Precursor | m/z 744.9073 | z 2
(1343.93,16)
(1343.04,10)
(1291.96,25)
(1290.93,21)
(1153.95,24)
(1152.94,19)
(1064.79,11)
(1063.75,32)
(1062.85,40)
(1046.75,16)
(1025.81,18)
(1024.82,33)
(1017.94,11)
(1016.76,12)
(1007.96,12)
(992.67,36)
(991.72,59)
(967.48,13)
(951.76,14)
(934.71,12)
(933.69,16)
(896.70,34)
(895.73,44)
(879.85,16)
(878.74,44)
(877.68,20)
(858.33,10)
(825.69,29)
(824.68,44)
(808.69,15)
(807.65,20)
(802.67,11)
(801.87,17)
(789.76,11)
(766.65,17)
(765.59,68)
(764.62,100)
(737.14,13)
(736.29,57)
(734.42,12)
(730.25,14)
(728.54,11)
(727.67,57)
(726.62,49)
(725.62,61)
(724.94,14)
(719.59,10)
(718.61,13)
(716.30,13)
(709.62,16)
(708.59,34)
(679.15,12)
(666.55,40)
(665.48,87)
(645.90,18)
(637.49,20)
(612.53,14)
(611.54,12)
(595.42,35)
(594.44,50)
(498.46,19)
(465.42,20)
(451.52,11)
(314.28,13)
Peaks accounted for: {"465.42": "y3", "594.44": "y4", "665.48": "y5", "764.62": "y6", "877.68": "y7", "991.72": "y8", "1062.85": "y9", "1290.93": "y11", "314.28": "b3", "498.46": "b5", "612.53": "b6", "725.62": "b7", "824.68": "b8", "895.73": "b9", "1024.82": "b10", "1152.94": "b11", "708.59": "b7-NH3", "807.65": "b8-NH3", "736.29": "parent-H2O++", "666.55": "y5 M+1", "709.62": "b7-NH3 M+1", "825.69": "b8 M+1", "992.67": "y8 M+1", "1025.81": "b10 M+1", "1063.75": "y9 M+1"}
Peptide: VVDLANIVAEQW[+3.9949]K
Probability: 0.90
Calculated monoisotopic mass: 1487.7984 Da | Matched intensity: 55% | Backbone bonds with an ion: 10 of 12

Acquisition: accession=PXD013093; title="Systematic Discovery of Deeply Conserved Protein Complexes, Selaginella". The sample was taken from Selaginella moellendorffii. Conditions of this sample: run type: fraction series; material: green tissue; extract: native protein extract, size exclusion chromatography; fraction: SEC fraction 06. The peptides result from digestion with trypsin. Instrument | Orbitrap Fusion Lumos. Fragment m/z values are accurate only to about 0.5.